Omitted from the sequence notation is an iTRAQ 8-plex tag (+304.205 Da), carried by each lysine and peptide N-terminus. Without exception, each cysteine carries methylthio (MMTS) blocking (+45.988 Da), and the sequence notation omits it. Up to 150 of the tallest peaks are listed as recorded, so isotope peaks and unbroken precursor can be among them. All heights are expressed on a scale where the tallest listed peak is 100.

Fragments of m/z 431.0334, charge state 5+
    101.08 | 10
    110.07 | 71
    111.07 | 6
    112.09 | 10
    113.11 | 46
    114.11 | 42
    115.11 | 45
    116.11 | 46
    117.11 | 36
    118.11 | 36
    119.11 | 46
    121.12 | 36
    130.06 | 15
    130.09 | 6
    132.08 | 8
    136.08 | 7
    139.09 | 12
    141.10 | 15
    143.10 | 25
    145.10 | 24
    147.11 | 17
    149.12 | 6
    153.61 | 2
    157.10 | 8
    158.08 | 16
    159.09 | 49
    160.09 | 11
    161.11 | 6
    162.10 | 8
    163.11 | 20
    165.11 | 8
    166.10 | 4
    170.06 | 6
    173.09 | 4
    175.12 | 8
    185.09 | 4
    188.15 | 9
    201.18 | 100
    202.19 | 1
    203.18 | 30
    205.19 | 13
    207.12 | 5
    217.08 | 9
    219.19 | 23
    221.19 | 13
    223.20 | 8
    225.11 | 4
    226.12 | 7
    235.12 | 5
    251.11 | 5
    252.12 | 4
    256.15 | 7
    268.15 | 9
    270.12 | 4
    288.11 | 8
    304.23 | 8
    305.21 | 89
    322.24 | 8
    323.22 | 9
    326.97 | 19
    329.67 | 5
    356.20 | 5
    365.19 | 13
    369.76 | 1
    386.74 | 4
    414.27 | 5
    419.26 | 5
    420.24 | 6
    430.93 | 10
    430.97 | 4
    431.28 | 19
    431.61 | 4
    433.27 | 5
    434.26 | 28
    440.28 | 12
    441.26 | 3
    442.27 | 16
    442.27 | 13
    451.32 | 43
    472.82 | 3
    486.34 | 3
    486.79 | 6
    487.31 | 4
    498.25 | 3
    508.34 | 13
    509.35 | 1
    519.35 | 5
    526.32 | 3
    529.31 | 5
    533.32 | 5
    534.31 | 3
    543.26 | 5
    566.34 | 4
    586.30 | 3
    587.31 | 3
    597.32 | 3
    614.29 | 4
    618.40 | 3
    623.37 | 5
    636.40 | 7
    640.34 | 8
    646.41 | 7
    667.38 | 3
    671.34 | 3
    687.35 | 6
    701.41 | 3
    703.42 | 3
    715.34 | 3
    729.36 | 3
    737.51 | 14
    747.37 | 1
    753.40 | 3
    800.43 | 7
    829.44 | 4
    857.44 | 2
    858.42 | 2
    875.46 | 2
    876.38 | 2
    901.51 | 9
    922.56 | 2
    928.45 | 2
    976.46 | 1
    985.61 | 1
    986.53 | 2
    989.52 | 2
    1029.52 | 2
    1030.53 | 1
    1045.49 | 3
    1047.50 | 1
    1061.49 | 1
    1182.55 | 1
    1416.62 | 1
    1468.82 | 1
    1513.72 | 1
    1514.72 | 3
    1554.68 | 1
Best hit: HSEAATAQREEWK (fairly high)
Modifications: only the fixed ones
Chemical formula: C79[13C]14H147N27[15N]2O29
Monoisotopic mass: 2150.1330 Da
Error: -1.1 ppm
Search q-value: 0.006
Measured neutral mass: 2150.131 Da
Order not fixed by the main ion series: T6-W12
Labelled peaks:
110.07	imm. H
111.07	imm. H isotope
112.09	imm. R-17
113.11	tag reporter
114.11	tag reporter
115.11	tag reporter
116.11	tag reporter
117.11	tag reporter
118.11	tag reporter
119.11	tag reporter
121.12	tag reporter
159.09	imm. W
256.15	b2-18(2+)
329.67	b3(2+)
356.20	b4-18(2+)
365.19	b4(2+)
414.27	a1
442.27	b1
451.32	y1
529.31	b2
640.34	b3-18
800.43	b5

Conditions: Taxonomy: Homo sapiens. Sample details: strain: Calu-3; material: cells. The digest was prepared with trypsin. The spectra were recorded on TripleTOF 5600.